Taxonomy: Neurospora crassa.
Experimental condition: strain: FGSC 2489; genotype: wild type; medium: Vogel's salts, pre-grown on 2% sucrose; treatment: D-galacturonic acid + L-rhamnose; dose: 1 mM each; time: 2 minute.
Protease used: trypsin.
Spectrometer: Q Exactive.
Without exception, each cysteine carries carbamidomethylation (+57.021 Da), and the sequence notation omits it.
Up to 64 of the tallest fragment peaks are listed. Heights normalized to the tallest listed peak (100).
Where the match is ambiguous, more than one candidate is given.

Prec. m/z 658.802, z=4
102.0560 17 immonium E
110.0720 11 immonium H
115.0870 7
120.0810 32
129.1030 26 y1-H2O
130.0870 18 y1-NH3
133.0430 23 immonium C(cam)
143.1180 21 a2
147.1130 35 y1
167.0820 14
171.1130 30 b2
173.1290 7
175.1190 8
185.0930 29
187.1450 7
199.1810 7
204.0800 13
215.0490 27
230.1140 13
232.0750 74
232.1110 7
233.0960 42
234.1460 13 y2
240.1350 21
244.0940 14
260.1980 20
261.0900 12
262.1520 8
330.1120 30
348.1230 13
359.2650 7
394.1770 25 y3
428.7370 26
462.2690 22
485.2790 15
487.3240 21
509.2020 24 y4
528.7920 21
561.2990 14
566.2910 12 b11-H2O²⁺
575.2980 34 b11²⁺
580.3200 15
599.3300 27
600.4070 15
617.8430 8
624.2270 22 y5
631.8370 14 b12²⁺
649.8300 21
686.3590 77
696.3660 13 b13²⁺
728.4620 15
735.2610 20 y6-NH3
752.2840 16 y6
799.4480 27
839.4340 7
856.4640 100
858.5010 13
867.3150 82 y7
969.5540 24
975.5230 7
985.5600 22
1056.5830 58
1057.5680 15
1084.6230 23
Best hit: VAESHKEGPTLIECTIDQDDCSK (secure, 99%)
Modifications: only the fixed ones; Theoretical neutral mass: 2631.1792 Da; Intensity explained: 31%; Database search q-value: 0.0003; Taxon: Neurospora crassa; Stretches of unproven order: V1-A2, E3-L11, C14-I16